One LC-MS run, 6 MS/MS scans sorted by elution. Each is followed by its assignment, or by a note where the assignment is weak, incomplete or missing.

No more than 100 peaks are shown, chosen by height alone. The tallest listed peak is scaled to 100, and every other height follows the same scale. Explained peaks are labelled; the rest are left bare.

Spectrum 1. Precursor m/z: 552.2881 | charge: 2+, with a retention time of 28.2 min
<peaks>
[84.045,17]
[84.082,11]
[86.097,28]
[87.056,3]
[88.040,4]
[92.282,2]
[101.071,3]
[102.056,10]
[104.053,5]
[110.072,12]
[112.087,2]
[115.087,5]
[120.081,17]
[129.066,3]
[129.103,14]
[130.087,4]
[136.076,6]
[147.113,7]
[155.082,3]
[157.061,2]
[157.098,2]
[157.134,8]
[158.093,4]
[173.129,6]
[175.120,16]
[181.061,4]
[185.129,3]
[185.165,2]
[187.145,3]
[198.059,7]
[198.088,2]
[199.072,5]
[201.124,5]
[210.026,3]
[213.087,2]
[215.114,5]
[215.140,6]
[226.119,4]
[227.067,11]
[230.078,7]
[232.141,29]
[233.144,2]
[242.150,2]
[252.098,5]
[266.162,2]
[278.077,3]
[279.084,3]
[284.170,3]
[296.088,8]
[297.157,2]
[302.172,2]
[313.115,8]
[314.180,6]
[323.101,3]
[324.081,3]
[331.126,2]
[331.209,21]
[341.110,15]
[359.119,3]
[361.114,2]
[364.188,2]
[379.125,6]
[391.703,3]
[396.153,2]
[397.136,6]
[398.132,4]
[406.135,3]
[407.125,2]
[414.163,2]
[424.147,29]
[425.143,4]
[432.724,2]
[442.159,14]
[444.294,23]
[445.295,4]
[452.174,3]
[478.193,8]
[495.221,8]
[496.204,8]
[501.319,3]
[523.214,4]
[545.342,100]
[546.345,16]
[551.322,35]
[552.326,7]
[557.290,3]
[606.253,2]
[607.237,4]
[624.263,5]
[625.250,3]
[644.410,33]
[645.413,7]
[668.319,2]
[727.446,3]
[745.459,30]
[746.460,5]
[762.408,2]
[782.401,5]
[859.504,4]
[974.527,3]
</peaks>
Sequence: not identified

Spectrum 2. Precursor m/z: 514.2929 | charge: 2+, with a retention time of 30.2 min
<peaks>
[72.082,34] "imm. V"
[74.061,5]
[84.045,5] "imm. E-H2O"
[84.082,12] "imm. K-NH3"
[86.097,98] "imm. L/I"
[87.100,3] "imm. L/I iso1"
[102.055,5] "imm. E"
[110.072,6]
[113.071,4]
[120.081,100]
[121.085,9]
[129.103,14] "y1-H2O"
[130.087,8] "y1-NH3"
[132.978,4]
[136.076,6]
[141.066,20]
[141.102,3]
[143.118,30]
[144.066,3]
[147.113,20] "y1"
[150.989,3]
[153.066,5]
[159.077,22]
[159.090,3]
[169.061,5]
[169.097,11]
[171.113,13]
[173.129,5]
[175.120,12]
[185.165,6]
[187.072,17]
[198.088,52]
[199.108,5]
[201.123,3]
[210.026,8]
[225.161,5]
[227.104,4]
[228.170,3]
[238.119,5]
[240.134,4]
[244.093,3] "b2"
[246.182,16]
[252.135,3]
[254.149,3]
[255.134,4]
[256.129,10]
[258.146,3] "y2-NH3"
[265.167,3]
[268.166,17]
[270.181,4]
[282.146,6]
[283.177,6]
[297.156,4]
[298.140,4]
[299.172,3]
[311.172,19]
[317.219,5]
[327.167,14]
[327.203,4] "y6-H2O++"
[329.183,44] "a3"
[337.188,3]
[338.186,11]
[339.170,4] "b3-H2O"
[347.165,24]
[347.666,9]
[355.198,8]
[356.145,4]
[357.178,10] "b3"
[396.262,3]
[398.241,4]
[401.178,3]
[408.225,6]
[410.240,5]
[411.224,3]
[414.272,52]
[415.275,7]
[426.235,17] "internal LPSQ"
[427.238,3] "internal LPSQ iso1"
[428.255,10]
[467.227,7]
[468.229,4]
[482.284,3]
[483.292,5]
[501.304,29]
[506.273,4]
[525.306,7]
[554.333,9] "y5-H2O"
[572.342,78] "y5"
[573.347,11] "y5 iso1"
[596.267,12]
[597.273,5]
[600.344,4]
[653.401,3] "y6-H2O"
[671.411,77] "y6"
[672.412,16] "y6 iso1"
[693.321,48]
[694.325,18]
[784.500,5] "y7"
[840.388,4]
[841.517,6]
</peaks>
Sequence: NELVLPSQK - 40%

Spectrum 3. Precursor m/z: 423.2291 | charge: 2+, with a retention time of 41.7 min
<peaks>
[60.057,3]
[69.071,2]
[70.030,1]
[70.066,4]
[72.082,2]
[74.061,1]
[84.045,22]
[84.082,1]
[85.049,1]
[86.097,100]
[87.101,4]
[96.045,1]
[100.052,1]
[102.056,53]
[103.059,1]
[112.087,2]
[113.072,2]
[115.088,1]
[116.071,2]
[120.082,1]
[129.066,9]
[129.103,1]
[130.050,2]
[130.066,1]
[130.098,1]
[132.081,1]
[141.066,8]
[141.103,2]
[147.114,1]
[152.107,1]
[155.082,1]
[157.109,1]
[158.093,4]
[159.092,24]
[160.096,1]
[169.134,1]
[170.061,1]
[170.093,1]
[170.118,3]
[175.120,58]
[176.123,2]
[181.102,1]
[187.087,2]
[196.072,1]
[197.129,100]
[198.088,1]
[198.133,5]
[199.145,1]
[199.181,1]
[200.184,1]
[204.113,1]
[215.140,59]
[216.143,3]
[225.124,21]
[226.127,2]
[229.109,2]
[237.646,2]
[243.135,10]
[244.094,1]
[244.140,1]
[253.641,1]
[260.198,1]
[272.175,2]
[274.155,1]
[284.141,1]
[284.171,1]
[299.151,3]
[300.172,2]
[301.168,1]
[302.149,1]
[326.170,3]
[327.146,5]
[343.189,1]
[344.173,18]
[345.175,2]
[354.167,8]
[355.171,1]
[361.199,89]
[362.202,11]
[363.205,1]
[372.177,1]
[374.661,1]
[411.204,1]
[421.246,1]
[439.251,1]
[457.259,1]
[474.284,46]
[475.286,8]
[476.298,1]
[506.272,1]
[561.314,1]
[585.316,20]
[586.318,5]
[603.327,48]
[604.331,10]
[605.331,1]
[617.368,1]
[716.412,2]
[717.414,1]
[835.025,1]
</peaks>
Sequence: no peptide assigned

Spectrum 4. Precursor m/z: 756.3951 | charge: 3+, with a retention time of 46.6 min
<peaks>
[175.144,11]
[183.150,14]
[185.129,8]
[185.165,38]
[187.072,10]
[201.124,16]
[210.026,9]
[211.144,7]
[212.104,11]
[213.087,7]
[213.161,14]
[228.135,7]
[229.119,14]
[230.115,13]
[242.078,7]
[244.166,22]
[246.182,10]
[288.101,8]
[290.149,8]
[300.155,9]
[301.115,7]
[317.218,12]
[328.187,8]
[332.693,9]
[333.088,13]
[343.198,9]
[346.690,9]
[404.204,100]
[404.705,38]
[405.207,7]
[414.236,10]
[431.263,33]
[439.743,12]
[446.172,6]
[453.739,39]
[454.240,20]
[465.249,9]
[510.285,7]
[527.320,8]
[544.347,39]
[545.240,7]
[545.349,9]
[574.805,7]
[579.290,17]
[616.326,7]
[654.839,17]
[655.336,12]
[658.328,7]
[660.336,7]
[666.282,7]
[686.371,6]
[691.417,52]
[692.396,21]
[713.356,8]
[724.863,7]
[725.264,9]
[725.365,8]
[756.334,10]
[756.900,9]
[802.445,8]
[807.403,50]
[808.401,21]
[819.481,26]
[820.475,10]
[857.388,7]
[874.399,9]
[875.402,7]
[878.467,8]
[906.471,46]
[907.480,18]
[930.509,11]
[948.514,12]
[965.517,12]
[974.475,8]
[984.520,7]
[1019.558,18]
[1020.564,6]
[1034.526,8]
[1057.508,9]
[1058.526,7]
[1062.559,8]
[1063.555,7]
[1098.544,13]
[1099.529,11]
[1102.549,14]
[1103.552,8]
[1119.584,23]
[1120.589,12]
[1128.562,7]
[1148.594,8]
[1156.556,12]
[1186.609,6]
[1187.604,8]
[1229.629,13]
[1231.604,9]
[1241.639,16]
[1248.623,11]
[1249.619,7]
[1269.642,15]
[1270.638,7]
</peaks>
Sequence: no confident match

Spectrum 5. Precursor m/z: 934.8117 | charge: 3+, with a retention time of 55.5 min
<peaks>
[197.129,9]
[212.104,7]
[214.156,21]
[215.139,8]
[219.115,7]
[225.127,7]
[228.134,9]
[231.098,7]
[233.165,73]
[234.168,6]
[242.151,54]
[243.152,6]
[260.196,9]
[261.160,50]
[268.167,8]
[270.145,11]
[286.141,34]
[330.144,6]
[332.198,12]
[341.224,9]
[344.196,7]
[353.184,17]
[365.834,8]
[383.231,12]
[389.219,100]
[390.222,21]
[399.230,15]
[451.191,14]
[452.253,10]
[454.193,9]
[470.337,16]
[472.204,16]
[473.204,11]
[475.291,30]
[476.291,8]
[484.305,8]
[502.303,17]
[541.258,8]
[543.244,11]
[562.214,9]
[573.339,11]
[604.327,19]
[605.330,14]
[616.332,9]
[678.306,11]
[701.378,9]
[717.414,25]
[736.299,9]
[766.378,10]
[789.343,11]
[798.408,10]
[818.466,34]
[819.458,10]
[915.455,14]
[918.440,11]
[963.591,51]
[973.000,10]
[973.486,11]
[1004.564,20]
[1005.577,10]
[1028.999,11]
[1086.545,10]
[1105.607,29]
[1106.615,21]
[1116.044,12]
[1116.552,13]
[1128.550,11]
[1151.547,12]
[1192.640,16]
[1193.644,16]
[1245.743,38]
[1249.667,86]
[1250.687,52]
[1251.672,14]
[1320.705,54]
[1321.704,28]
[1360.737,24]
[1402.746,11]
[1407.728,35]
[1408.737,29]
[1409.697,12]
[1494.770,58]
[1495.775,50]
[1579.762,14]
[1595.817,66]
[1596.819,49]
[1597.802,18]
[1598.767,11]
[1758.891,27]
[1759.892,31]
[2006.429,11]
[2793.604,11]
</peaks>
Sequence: unidentified

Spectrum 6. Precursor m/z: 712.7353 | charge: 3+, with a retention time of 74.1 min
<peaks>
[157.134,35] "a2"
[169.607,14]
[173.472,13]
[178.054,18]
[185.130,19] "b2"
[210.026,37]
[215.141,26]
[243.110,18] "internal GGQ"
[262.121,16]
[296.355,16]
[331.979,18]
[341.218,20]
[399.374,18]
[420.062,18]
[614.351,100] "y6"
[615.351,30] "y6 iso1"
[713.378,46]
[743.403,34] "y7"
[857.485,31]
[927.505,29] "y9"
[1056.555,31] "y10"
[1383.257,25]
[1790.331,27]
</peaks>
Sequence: AIAGSVLGGQILEALEPLAEGK - 60%

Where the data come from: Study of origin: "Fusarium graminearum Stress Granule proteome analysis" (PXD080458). Organism of origin: Fusarium graminearum. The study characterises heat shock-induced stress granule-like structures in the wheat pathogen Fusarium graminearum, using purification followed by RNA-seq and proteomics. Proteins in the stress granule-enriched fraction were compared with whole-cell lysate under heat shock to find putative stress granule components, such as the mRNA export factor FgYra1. Sample details: extract: stress granule-enriched fraction. Proteolytic enzyme: trypsin. Instrument used: Q Exactive.